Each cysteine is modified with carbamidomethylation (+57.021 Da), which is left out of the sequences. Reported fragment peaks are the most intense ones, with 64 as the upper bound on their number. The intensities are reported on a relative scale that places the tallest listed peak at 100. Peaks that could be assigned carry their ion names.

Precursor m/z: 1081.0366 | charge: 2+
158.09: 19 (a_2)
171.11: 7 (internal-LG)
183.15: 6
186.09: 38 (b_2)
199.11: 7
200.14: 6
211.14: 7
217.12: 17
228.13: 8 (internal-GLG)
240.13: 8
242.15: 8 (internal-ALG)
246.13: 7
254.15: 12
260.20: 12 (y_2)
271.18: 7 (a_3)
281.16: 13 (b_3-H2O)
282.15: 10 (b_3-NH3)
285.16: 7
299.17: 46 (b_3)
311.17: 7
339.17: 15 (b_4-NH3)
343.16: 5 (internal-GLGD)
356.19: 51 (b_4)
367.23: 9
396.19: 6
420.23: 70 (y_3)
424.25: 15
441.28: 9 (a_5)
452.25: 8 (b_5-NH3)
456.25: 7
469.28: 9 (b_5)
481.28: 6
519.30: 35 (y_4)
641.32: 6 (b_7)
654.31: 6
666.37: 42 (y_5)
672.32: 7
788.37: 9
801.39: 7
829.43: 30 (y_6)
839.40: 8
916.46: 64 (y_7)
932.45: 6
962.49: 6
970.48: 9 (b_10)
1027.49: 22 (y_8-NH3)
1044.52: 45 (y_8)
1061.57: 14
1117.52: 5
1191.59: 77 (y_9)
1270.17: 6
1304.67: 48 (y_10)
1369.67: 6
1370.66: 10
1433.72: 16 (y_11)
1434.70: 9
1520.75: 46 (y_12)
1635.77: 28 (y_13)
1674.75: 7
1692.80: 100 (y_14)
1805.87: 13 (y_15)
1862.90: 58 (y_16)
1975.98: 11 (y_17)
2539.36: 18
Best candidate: NALGLGDSELFQSYFVCLK (99%)
Formula: C98H149N23O30S
Precursor error: +1.2 ppm
Bonds covered: 16 of 18
Order not fixed by the main ion series: N1-A2, L18-K19

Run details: The origin of the sample is Nematostella vectensis. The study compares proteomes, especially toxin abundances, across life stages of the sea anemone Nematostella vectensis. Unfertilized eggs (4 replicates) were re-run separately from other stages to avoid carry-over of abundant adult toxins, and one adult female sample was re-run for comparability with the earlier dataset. Digest: trypsin. Acquired on Q Exactive. Fragment m/z values are singly charged equivalents where a charge could be assigned, and as recorded otherwise.